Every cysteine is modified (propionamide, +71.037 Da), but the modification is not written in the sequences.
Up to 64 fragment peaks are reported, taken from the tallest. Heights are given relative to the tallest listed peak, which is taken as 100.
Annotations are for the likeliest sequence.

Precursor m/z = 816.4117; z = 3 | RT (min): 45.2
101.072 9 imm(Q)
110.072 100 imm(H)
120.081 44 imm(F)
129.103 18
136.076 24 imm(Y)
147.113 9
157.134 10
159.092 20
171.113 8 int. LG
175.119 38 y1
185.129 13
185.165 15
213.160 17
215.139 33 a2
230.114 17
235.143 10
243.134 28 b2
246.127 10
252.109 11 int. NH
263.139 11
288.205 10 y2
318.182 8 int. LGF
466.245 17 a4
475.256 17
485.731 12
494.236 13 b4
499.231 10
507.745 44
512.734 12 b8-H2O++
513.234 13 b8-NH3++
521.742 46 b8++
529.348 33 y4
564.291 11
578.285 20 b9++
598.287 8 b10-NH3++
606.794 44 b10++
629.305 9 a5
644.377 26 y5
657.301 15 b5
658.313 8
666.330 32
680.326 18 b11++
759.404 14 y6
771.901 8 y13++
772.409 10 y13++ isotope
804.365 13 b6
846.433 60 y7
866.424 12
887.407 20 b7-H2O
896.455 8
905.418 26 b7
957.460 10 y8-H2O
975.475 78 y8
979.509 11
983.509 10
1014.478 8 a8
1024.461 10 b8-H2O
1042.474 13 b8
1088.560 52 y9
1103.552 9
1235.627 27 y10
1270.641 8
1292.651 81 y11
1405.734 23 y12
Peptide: IENHYFTHLGFLESDDQLLR
Est. probability: 0.90
Other candidates: -
Mods: none | Chemical formula: C111H163N29O34 | Precursor mass error: +8.8 ppm | Bonds covered: 16 of 19 | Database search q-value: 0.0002 | Measured neutral mass: 2446.213 Da | Order taken from the database: I1-E2, N3-H4, Q17-L18

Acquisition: Digestion was done with trypsin. The peptides were measured on Q Exactive.